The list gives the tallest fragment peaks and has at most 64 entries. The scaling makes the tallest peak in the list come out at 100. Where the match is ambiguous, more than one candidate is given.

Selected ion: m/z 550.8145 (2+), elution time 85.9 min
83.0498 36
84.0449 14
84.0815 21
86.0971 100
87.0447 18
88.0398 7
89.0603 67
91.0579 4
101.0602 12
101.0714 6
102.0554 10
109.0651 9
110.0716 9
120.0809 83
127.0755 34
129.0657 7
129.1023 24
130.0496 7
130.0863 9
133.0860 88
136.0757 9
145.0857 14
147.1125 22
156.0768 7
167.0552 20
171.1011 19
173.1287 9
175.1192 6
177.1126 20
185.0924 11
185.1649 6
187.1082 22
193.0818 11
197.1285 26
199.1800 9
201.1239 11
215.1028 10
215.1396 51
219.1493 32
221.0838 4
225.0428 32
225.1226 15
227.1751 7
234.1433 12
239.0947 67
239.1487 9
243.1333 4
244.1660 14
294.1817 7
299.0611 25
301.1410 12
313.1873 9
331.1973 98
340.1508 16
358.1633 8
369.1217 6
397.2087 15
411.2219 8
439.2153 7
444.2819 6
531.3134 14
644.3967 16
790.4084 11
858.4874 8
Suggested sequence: EIDVISIPSK
Estimated confidence: very strong, 99%
Theoretical neutral mass: 1099.6125 Da; Matched intensity: 36%; Backbone bonds with an ion: 8 of 9; From protein: Kinesin-like protein KIF2C (KIF2C, Q99661); Organism: Homo sapiens; Neutral mass: 1099.614 Da; Order not shown by the fragments: E1-I2
Peak labels:
  84.04 Imm-E-18
  84.08 Imm-K-17
  86.10 Imm-L/I
  88.04 Imm-D
  102.06 a1
  129.10 y1-18
  130.09 y1-17
  147.11 y1
  215.14 a2
  225.12 b2-18
  234.14 y2
  243.13 b2
  313.19 y3-18
  331.20 y3
  340.15 b3-18
  358.16 b3
  439.22 b4-18
  444.28 y4
  531.31 y5
  644.40 y6
  858.49 y8

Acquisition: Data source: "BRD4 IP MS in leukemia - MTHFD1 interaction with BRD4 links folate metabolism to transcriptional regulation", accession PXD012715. Organism(s): Homo sapiens. Sample details: material: nuclear extract of leukemia cells; extract: BRD4 immunopurification, on-bead digest. Proteins were proteolysed with trypsin. MS instrument: Q Exactive | fragmentation: HCD.